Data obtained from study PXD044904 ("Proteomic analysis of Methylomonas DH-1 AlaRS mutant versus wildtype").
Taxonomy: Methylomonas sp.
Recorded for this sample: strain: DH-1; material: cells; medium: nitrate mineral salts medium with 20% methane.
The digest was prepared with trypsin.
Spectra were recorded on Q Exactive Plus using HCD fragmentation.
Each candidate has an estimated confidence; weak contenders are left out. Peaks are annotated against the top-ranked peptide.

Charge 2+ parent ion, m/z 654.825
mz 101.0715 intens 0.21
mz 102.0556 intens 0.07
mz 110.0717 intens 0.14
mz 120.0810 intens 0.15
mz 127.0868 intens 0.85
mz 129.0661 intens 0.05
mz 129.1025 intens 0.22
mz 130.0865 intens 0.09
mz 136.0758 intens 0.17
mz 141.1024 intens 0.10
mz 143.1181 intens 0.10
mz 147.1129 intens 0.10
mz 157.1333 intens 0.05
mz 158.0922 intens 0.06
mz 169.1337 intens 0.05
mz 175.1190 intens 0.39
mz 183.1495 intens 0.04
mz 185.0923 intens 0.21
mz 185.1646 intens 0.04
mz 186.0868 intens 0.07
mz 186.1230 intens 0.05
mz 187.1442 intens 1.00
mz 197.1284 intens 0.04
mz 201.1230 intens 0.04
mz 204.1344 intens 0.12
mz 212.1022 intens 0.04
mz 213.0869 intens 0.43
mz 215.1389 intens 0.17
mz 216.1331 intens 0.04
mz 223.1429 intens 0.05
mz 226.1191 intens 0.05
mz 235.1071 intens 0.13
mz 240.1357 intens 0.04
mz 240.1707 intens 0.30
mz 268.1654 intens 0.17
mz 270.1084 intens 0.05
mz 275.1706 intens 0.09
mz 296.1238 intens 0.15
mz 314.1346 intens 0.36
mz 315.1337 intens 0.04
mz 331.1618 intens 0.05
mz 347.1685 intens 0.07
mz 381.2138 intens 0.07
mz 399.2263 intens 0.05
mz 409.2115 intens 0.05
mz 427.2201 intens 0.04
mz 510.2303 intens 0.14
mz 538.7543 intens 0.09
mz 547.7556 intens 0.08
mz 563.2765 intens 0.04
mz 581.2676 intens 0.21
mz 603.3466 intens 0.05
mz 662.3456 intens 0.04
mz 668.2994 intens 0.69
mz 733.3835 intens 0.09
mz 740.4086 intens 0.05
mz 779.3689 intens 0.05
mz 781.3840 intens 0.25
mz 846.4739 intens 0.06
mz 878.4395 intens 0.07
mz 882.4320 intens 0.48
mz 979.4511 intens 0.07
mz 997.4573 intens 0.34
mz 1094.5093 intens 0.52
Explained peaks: a2 (187.1442); y6 (668.2994); y10 (1094.5093); y8 (882.4320); int(PD) (213.0869); y1 (175.1190); int(PDT) (314.1346); y9 (997.4573); y7 (781.3840); int(PD-CO) (185.0923); y5 (581.2676); Y immonium (136.0758); b2 (215.1389); int(PDT-H2O) (296.1238); y4 (510.2303); int(AY) (235.1071); y10-H2O(2+) (538.7543); y10(2+) (547.7556); y9-H2O (979.4511); y3 (347.1685); y1-NH3 (158.0922); a4 (399.2263); b4-H2O (409.2115); int(LS) (201.1230); b4 (427.2201); b2-H2O (197.1284)
Suggested sequence: TLPDTLSAYGDR
Estimated confidence: 0.99
PTMs: none | Formula: C56H89N15O21 | Theoretical neutral mass: 1307.6357 Da | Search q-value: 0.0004